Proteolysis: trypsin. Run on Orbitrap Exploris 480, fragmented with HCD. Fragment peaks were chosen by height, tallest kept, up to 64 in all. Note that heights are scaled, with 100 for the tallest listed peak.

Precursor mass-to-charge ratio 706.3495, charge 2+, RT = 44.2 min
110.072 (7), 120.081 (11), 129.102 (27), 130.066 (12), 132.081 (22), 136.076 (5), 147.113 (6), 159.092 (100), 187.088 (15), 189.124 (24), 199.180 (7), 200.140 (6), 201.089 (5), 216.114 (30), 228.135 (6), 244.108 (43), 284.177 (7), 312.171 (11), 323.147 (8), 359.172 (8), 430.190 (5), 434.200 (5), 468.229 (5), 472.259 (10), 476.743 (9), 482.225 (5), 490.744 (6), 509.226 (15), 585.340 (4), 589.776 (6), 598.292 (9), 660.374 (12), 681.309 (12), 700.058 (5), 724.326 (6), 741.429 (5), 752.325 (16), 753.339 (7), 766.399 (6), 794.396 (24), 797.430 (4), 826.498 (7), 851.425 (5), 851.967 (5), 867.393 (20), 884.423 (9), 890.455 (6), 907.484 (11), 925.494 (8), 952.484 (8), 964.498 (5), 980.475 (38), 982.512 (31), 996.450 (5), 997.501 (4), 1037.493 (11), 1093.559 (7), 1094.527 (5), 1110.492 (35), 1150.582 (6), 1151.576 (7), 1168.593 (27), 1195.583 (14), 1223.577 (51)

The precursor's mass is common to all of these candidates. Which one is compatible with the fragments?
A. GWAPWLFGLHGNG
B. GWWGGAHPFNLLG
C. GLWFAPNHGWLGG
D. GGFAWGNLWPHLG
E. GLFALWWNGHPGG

(B)

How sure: 99%
Fragment matches: 110.072 (imm H), 120.081 (imm F), 159.092 (imm W), 189.124 (y2), 200.140 (int. NL-CO), 216.114 (a2), 228.135 (int. NL), 244.108 (b2), 323.147 (int. GGAH), 359.172 (int. PFN), 430.190 (b3), 472.259 (int. PFNL), 585.340 (int. PFNLL), 660.374 (y6), 752.325 (b7), 797.430 (y7), 925.494 (y9), 982.512 (y10), 996.450 (b9), 1110.492 (b10), 1168.593 (y11), 1195.583 (a11), 1223.577 (b11)